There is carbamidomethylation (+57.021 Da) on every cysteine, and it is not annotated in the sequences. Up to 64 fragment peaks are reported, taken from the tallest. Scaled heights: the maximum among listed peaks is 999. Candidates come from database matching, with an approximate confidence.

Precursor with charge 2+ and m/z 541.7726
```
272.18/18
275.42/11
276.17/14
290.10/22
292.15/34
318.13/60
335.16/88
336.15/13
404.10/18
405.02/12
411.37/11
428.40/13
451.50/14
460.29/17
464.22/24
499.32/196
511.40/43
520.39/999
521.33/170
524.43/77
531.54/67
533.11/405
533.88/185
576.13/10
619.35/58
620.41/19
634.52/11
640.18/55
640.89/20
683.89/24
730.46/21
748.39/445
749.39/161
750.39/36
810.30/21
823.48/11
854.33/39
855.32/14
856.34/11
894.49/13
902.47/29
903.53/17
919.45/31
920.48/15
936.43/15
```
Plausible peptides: {"YK[Carbamyl]EETIEK": "90%"}
Monoisotopic mass: 1081.5292 Da | Precursor error: +1.4 ppm | Intensity explained: 37% | Bonds covered: 3 of 7 | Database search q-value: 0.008 | Observed mass: 1081.531 Da
Ions assigned: y2 = 276.17, y5 = 619.35, y6 = 748.39, b2 = 335.16, b3 = 464.22, y6-H2O = 730.46, y7-NH3 = 902.47, b2-NH3 = 318.13, precursor-H2O 2+ = 533.11, y5 isotope = 620.41, y6 isotope = 749.39, y7-NH3 isotope = 903.53

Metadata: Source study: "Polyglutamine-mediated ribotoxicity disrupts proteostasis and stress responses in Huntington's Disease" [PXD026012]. The study covers Homo sapiens and Mus musculus. The proteins underwent trypsin digestion. Expect fragment mass errors of up to 0.5 m/z.